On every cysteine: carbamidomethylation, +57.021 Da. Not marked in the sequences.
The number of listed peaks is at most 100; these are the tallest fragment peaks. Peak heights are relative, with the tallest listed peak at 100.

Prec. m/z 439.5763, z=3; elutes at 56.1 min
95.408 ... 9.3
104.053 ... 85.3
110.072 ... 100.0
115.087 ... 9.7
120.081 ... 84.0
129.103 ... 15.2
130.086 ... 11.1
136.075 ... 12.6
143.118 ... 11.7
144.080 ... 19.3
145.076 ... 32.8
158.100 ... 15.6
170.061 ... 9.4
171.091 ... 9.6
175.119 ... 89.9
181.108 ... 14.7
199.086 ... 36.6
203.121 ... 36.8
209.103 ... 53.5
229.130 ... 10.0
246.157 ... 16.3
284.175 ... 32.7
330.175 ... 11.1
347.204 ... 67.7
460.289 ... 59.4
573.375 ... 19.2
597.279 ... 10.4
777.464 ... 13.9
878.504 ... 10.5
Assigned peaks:
| m/z | ion |
|---|---|
| 175.119 | y1 |
| 246.157 | y2 |
| 347.204 | y3 |
| 460.289 | y4 |
| 573.375 | y5 |
| 777.464 | y7 |
| 878.504 | y8 |
| 597.279 | b6 |
| 229.130 | y2-NH3 |
| 330.175 | y3-NH3 |
| 203.121 | a2 |
| 181.108 | internal AH-CO |
| 209.103 | internal AH |
| 104.053 | immonium M |
| 110.072 | immonium H |
| 120.081 | immonium F |
Matches:
#1 MVAHTGFLLTAR 85%
#2 MIGHTGFLITAR 5%
The fragments do not clearly separate these candidates.
Modifications: none
Calculated mass: 1315.7071 Da
Precursor error: -0.0 ppm
Residues the ladder does not order: M1-H4

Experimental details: The protein sample was treated with trypsin for digestion. Data were collected on Q Exactive HF.